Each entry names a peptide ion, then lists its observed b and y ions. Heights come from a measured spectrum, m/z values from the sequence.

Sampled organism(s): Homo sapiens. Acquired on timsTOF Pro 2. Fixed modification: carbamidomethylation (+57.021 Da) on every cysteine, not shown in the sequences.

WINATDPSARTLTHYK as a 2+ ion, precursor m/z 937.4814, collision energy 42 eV
- 300.1707,"41" [b(2)]
- 310.1761,"100" [y(2)]
- 447.2350,"76" [y(3)]
- 485.2507,"93" [b(4)]
- 661.3668,"69" [y(5)]
- 701.3253,"95" [b(6)]
- 762.4145,"43" [y(6)]
- 885.4101,"52" [b(8)]
- 1173.6375,"50" [y(10)]
- 1288.6644,"8" [y(11)]
- 1326.6801,"24" [b(12)]

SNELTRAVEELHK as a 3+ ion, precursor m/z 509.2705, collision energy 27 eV
- 202.0822,"10" [b(2)]
- 284.1717,"12" [y(2)]
- 331.1248,"17" [b(3)]
- 351.1825,"9" [b(6)^2]
- 397.2558,"17" [y(3)]
- 413.2269,"10" [y(7)^2]
- 436.2352,"10" [b(8)^2]
- 491.2774,"12" [y(8)^2]
- 500.7565,"13" [b(9)^2]
- 526.2984,"20" [y(4)]
- 541.8013,"75" [y(9)^2]
- 598.3433,"35" [y(10)^2]
- 655.3409,"32" [y(5)]
- 662.8646,"100" [y(11)^2]
- 690.3493,"10" [b(12)^2]
- 719.8860,"17" [y(12)^2]
- 754.4094,"8" [y(6)]
- 772.3948,"15" [b(7)]
- 825.4465,"5" [y(7)]
- 871.4632,"11" [b(8)]
- 1082.5953,"5" [y(9)]
- 1129.5483,"8" [b(10)]
- 1242.6324,"3" [b(11)]

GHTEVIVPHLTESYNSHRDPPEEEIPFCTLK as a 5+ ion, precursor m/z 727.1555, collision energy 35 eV
- 296.1353,"61" [b(3)]
- 361.2445,"17" [y(3)]
- 425.1779,"32" [b(4)]
- 524.2463,"30" [b(5)]
- 592.8248,"26" [b(11)^2]
- 633.3077,"37" [y(10)^2]
- 637.3304,"21" [b(6)]
- 668.3436,"35" [y(5)]
- 736.3988,"17" [b(7)]
- 765.3964,"100" [y(6)]
- 878.4804,"30" [y(7)]
- 951.4607,"37" [b(17)^2]
- 977.9700,"29" [y(16)^2]
- 1087.0247,"31" [b(19)^2]
- 1135.5510,"44" [b(20)^2]

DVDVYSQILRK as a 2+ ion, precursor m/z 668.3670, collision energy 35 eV
- 215.1026,"31" [b(2)]
- 303.2139,"44" [y(2)]
- 330.1296,"92" [b(3)]
- 416.2980,"31" [y(3)]
- 429.1980,"59" [b(4)]
- 529.3820,"84" [y(4)]
- 592.2613,"39" [b(5)]
- 657.4406,"30" [y(5)]
- 679.2933,"18" [b(6)]
- 744.4727,"100" [y(6)]
- 907.5359,"70" [y(7)]
- 920.4360,"19" [b(8)]
- 1006.6044,"32" [y(8)]
- 1033.5200,"25" [b(9)]
- 1121.6313,"50" [y(9)]

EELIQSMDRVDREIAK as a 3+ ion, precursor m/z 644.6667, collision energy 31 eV
- 259.0925,"38" [b(2)]
- 372.1765,"32" [b(3)]
- 660.3405,"55" [y(11)^2]
- 724.3698,"100" [y(12)^2]
- 780.9117,"86" [y(13)^2]
- 830.4730,"38" [y(7)]
- 837.4538,"42" [y(14)^2]
- 901.9751,"37" [y(15)^2]
- 986.5742,"55" [y(8)]

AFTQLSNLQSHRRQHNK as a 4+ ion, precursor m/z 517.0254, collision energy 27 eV
- 320.1605,"33" [b(3)]
- 531.7868,"30" [y(8)^2]
- 595.8161,"59" [y(9)^2]
- 614.3094,"26" [b(11)^2]
- 652.3582,"29" [y(10)^2]
- 709.3796,"18" [y(11)^2]
- 752.8956,"49" [y(12)^2]
- 809.4377,"100" [y(13)^2]
- 873.4669,"27" [y(14)^2]

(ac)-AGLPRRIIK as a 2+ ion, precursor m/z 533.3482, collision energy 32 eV
- 381.2133,"100" [b(4)]
- 529.3820,"53" [y(4)]
- 693.4155,"86" [b(6)]
- 782.5359,"61" [y(6)]
- 806.4995,"91" [b(7)]

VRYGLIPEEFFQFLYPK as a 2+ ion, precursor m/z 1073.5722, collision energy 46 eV
- 407.2289,"100" [y(3)]
- 520.3130,"86" [y(4)]
- 702.4297,"38" [b(6)]
- 795.4399,"99" [y(6)]
- 1204.6361,"30" [b(10)]
- 1479.7631,"21" [b(12)]

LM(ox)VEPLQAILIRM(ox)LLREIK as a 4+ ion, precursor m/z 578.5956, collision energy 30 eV
- 261.1267,"61" [b(2)]
- 489.2378,"53" [b(4)]
- 586.2905,"19" [b(5)]
- 650.9103,"6" [y(10)^2]
- 699.3746,"43" [b(6)]
- 707.4523,"100" [y(11)^2]
- 742.9709,"82" [y(12)^2]
- 807.0002,"61" [y(13)^2]
- 863.5422,"37" [y(14)^2]
- 898.4703,"34" [b(8)]
- 912.0686,"79" [y(15)^2]
- 976.5899,"45" [y(16)^2]

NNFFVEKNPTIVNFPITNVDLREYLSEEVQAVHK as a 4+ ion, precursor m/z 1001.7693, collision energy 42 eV
- 376.1615,"56" [b(3)]
- 523.2300,"25" [b(4)]
- 570.3064,"36" [y(10)^2]
- 582.3358,"30" [y(5)]
- 596.2933,"36" [b(10)^2]
- 622.2984,"29" [b(5)]
- 652.8353,"26" [b(11)^2]
- 702.3695,"35" [b(12)^2]
- 751.3409,"17" [b(6)]
- 759.3910,"100" [b(13)^2]
- 810.4468,"26" [y(7)]
- 832.9252,"34" [b(14)^2]
- 879.4359,"9" [b(7)]
- 881.4516,"18" [b(15)^2]
- 957.9996,"44" [y(16)^2]
- 993.4789,"14" [b(8)]
- 1026.5215,"31" [y(9)]
- 1065.5449,"17" [y(18)^2]
- 1122.0869,"33" [y(19)^2]
- 1139.6055,"21" [y(10)]
- 1170.6133,"77" [y(20)^2]
- 1191.5793,"21" [b(10)]
- 1244.1476,"42" [y(21)^2]
- 1301.1691,"39" [y(22)^2]
- 1302.6688,"7" [y(11)]
- 1350.7032,"42" [y(23)^2]
- 1351.7004,"28" [b(23)^2]
- 1517.7747,"18" [b(13)]
- 1664.8431,"24" [b(14)]

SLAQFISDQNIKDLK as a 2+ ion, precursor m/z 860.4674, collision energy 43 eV
- 400.2191,"49" [b(4)]
- 547.2875,"88" [b(5)]
- 660.3715,"100" [b(6)]
- 862.4305,"58" [b(8)]
- 1060.5634,"53" [y(9)]
- 1173.6473,"58" [y(10)]
- 1320.7158,"72" [y(11)]

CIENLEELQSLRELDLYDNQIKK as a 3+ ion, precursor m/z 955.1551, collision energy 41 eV
- 274.1220,"54" [b(2)]
- 275.2078,"64" [y(2)]
- 403.1646,"100" [b(3)]
- 511.2875,"99" [y(8)^2]
- 517.2075,"33" [b(4)]
- 630.2916,"34" [b(5)]
- 630.3933,"36" [y(5)]
- 743.3719,"52" [b(12)^2]
- 759.3342,"62" [b(6)]
- 767.9149,"65" [y(12)^2]
- 888.3768,"14" [b(7)]
- 908.4836,"39" [y(7)]
- 932.0021,"49" [y(15)^2]
- 988.5442,"54" [y(16)^2]
- 1001.4608,"41" [b(8)]
- 1021.5677,"61" [y(8)]
- 1060.0225,"43" [b(17)^2]
- 1117.5359,"20" [b(18)^2]
- 1117.5868,"39" [y(18)^2]
- 1136.5946,"60" [y(9)]
- 1174.1288,"69" [y(19)^2]
- 1231.1503,"36" [y(20)^2]
- 1295.6716,"31" [y(21)^2]

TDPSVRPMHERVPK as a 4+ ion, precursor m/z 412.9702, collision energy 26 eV
- 499.3351,"53" [y(4)]
- 575.3191,"100" [y(9)^2]
- 624.8533,"50" [y(10)^2]
- 628.3777,"56" [y(5)]
- 668.3693,"98" [y(11)^2]
- 765.4366,"40" [y(6)]
- 993.5298,"55" [y(8)]

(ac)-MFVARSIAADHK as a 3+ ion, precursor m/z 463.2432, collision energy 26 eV
- 284.1717,"50" [y(2)]
- 321.1267,"27" [b(2)]
- 449.2487,"36" [y(8)^2]
- 470.2358,"17" [y(4)]
- 484.7672,"41" [y(9)^2]
- 534.3015,"100" [y(10)^2]
- 541.2729,"53" [y(5)]
- 607.8356,"71" [y(11)^2]
- 647.3334,"32" [b(5)]
- 734.3654,"35" [b(6)]
- 741.3890,"36" [y(7)]
- 847.4495,"26" [b(7)]